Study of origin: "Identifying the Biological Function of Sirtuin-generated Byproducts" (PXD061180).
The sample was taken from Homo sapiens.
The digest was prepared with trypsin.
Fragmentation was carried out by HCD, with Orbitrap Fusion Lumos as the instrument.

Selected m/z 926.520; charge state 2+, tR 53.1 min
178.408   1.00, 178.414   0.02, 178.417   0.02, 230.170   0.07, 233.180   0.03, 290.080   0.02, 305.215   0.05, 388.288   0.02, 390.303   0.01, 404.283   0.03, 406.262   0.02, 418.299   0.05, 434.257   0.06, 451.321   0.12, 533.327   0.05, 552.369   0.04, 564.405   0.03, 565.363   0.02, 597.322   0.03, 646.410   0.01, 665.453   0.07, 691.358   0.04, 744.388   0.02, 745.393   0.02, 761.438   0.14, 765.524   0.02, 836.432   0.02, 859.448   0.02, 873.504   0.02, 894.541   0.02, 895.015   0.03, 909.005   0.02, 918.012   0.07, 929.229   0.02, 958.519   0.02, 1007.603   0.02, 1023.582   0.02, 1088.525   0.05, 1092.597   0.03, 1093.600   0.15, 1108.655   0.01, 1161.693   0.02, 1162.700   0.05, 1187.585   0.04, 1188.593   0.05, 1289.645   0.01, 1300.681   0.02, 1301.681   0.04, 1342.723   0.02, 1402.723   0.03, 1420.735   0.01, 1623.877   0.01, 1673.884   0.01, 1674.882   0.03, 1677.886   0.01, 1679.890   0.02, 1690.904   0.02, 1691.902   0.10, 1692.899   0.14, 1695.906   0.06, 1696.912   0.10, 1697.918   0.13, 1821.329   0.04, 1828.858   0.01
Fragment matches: 451.321 = y1 | 552.369 = y2 | 665.453 = y3 | 1007.603 = y6 | 1108.655 = y7 | 434.257 = b1 | 597.322 = b2 | 744.388 = b3 | 1088.525 = b6 | 1187.585 = b7 | 1300.681 = b8 | 406.262 = a1 | 918.012 = precursor-NH3++ | 305.215 = whole tag | 1188.593 = b7 isotope
Suggested sequence: [TMTpro]-EYFTNEVLTK[TMTpro] [secure]
Mods: a TMTpro tag on the N-terminus and a TMTpro tag on K10; Formula: C73[13C]14H136N14[15N]4O25; Monoisotopic mass: 1851.0275 Da; Share of listed intensity explained: 19%; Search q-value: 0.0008; Protein: Nucleosome assembly protein 1-like 1 (NAP1L1, P55209); Species: Homo sapiens; Neutral mass: 1851.025 Da; Cleavage: one end was not made by the enzyme